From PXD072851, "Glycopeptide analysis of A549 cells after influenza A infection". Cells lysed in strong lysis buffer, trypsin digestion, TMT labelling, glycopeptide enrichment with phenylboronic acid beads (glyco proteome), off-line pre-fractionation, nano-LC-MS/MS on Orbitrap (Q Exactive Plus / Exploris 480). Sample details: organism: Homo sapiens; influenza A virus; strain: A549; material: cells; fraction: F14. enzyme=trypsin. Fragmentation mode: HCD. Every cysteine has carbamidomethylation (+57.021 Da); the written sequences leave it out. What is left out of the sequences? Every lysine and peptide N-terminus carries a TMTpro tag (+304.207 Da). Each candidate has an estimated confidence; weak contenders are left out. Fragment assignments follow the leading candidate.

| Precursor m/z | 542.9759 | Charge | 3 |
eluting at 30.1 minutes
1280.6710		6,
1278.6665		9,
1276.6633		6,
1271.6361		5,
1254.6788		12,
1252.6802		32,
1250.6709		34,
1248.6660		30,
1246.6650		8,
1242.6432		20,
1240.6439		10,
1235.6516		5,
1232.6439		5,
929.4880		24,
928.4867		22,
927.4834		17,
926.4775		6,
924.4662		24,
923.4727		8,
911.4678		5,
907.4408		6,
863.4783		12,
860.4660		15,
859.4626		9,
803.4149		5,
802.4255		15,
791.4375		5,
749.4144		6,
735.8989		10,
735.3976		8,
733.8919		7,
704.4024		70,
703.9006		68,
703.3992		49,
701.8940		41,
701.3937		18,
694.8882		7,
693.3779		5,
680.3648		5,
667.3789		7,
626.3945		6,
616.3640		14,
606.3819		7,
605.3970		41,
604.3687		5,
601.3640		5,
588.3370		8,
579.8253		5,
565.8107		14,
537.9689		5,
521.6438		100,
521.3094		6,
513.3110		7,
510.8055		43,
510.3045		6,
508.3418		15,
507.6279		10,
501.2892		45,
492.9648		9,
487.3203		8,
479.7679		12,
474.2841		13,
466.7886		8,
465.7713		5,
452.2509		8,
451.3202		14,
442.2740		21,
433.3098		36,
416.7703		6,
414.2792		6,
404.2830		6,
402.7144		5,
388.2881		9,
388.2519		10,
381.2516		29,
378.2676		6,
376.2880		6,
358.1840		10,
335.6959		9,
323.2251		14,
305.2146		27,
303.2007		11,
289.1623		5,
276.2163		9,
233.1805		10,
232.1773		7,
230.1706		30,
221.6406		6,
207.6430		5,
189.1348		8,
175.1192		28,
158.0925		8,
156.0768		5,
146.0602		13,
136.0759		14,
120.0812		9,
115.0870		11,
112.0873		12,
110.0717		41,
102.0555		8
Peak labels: 451.32 (y1+ +K), 508.34 (y2+ +G), 605.40 (y3+ +P), 303.20 (y3++), 381.25 (y4++ +R), 474.28 (y6++ +AD), 588.34 (y8++ +VE), 452.25 (b1+ +M[Oxidation]), 680.36 (b3+ +VE), 433.31 (y1-H2O+), 465.77 (y6-NH3++), 579.83 (y8-NH3++), 487.32 (b2-CH4SO+), 616.36 (b3-CH4SO+), 802.43 (b5-CH4SO+), 521.64 (precursor-CH4SO+++), 102.06 (E immonium), 112.09 (R-NH3 immonium), 305.21 (tag ion)
Suggested sequence: M[Oxidation]VEADRPGK 90%
Calculated mass: 1625.9056 Da
Share of listed intensity explained: 25%
Bonds covered: 6 of 8
Measured neutral mass: 1625.906 Da
Stretches of unproven order: V2-E3, A4-D5